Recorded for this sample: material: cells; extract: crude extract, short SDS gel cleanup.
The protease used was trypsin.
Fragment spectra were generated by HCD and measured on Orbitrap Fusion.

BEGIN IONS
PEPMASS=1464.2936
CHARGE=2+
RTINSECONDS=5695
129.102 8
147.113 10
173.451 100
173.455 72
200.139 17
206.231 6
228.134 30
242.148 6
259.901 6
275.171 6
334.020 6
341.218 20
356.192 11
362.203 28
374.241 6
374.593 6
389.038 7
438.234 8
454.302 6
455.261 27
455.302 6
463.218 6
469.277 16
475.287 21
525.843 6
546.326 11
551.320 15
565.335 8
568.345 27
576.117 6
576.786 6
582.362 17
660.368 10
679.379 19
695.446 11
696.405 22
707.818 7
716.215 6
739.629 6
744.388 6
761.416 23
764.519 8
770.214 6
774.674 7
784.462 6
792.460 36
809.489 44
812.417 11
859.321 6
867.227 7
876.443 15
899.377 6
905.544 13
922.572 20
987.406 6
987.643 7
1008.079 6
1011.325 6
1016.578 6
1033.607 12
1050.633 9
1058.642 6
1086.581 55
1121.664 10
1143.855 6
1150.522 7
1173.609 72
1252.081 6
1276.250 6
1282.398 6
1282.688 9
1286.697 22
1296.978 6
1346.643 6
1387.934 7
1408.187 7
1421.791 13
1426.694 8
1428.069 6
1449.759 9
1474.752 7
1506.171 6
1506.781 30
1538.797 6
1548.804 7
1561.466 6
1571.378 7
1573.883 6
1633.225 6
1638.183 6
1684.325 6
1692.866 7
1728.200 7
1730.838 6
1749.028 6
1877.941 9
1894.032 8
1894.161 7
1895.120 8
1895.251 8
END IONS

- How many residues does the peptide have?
  It has 26 residues.

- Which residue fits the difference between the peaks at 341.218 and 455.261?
  The step is 114.043; asparagine (N) has residue mass 114.043 and matches it.

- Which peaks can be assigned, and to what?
  129.102 y1-H2O, 147.113 y1, 200.139 a2, 228.134 b2, 242.148 internal-LQ, 275.171 y2, 341.218 b3, 356.192 internal-NLQ, 362.203 y3, 438.234 b4-NH3, 454.302 internal-ILNL, 455.261 b4, 469.277 internal-LNLQ, 475.287 y4, 546.326 y5, 551.320 b5-NH3, 568.345 b5, 660.368 y6, 679.379 b6-NH3, 696.405 b6, 744.388 y7-NH3, 761.416 y7, 792.460 b7-NH3, 809.489 b7, 876.443 y8, 905.544 b8-NH3, 922.572 b8, 1033.607 b9-NH3, 1050.633 b9, 1086.581 y10, 1121.664 b10, 1173.609 y11, 1286.697 y12, 1421.791 b12, 1449.759 y13, 1506.781 y14, 1692.866 y15, 1877.941 y17

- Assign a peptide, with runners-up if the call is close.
  NILNLQLLQANWGYISPLDTNALSQK (prob. 99%)

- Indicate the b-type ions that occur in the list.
  b2, b3, b4, b5, b6, b7, b8, b9, b10 and b12.

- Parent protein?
  HAD family hydrolase (SMUL_2557, A0AA86ANU2, Sulfurospirillum multivorans), residues 182 to 207.

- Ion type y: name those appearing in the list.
  y1, y2, y3, y4, y5, y6, y7, y8, y10, y11, y12, y13, y14, y15 and y17.